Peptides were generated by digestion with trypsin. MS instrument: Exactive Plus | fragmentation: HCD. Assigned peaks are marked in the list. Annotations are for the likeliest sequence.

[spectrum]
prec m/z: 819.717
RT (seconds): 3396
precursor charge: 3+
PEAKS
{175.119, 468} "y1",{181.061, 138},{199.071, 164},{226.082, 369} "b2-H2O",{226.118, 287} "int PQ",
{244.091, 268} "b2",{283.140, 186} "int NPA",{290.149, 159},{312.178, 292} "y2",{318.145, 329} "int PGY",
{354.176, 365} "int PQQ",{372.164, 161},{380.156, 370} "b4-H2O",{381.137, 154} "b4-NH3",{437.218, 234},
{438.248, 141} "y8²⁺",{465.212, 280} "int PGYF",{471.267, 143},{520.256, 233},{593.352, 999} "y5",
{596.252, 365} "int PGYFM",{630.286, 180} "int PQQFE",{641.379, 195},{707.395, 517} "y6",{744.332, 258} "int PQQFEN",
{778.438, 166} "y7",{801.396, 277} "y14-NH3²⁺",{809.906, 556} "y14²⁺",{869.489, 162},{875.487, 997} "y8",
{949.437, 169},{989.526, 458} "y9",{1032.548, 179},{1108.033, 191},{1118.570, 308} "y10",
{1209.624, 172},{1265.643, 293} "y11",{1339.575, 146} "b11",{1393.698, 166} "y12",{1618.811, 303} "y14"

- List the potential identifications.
  ENPGYFMPQQFENPANPAIHR (confidence 99%)

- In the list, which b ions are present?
  b2 and b11.